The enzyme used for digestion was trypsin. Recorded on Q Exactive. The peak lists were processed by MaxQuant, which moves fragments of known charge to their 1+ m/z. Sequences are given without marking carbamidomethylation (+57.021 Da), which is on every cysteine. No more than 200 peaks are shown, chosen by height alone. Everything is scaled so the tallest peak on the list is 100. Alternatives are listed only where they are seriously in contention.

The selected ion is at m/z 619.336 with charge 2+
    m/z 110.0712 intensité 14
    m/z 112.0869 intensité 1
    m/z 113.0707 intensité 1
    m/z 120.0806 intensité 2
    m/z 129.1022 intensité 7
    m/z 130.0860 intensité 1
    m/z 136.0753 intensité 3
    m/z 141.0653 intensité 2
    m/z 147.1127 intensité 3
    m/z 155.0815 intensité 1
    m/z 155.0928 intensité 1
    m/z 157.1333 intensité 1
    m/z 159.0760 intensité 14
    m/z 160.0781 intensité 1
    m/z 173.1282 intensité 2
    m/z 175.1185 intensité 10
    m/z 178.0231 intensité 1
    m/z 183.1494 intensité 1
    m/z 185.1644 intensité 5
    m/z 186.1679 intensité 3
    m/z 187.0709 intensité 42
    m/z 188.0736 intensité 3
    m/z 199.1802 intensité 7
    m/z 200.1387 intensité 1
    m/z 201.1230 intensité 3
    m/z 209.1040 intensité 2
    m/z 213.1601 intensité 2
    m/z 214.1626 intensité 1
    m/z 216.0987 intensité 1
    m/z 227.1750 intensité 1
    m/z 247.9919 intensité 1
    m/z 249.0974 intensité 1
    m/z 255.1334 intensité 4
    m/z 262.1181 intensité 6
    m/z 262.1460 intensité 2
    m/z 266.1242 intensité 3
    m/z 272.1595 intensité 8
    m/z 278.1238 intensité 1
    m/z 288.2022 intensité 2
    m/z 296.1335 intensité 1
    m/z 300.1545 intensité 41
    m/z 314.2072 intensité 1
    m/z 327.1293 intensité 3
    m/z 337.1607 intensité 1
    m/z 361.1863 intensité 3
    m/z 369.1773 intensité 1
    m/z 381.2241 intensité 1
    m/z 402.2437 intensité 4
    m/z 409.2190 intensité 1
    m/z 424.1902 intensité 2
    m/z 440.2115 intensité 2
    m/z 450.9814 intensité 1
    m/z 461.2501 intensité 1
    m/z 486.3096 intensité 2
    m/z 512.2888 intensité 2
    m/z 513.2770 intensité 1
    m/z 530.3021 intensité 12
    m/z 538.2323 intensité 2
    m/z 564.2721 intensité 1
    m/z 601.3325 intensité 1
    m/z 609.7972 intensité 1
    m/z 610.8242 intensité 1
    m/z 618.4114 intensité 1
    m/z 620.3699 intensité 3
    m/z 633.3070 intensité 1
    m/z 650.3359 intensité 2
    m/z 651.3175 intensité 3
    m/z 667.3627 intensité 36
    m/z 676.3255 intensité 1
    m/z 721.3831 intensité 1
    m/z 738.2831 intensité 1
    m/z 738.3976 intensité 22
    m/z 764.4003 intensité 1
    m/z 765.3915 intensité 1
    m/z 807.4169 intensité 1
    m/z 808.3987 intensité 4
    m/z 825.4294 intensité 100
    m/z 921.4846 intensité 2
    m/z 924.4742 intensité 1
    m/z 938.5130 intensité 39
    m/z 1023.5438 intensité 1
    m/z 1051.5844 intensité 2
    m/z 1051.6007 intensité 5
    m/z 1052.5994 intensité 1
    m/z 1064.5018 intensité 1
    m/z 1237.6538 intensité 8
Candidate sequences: {"DALISAHQNIR": "99%"}
PTMs: none
Formula: C52H88N18O17
Calculated mass: 1236.6575 Da
Observed mass: 1236.657 Da
Peak annotations:
175.1185 → y1
288.2022 → y2
402.2437 → y3
530.3021 → y4
667.3627 → y5
738.3976 → y6
825.4294 → y7
938.5130 → y8
1051.6007 → y9
187.0709 → b2
300.1545 → b3
512.2888 → y4-H2O
513.2770 → y4-NH3
650.3359 → y5-NH3
361.1863 → y6-NH3++
807.4169 → y7-H2O
808.3987 → y7-NH3
921.4846 → y8-NH3
461.2501 → y8-NH3++
159.0760 → a2
272.1595 → a3
610.8242 → parent-NH3++
1237.6538 → parent
173.1282 → int IS-CO
199.1802 → int LI-CO
201.1230 → int IS
209.1040 → int AH
227.1750 → int LI
266.1242 → int HQ
278.1238 → int SAH-H2O
296.1335 → int SAH
314.2072 → int LIS
337.1607 → int AHQ
409.2190 → int ISAH
424.1902 → int SAHQ
110.0712 → immonium H
112.0869 → immonium R-NH3
160.0781 → a2 M+1
188.0736 → b2 M+1
1052.5994 → y9 M+1